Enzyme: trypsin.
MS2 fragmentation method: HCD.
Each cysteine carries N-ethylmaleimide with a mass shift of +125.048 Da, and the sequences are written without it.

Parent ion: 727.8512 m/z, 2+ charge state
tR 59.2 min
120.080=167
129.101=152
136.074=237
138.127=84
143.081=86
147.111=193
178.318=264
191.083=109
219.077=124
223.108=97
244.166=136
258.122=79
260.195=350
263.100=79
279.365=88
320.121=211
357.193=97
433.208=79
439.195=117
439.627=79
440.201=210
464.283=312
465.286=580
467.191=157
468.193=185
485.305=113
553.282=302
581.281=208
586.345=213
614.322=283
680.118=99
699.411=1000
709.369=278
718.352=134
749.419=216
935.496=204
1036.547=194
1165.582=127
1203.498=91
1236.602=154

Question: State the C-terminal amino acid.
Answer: Lysine, symbol K.

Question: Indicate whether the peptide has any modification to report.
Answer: Modifications to report: none.

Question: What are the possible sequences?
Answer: SMAETWYTGPIAK
Assignment confidence: secure, 99%

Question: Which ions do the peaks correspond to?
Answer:
129.101  y1-H2O
136.074  Y immonium
147.111  y1
191.083  a2
219.077  b2
485.305  y5
586.345  y6
749.419  y7
935.496  y8
1036.547  y9
1165.582  y10
1236.602  y11

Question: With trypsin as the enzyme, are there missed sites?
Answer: Missed cleavages: none.

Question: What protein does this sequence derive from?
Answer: BY PROTMAP: gi|647399367|emb|CDR43988.1| RHTO0S08e09032g1_1 [Rhodosporidium toruloides] (FGENESH: predicted gene_5.617, A0A0K3CJ42, Rhodotorula toruloides), residues 489 to 501 (other genes whose proteins hold it: 2).

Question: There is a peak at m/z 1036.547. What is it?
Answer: mz=1036.547; ion=y9; description=the last 9 residues (TWYTGPIAK), charge 1+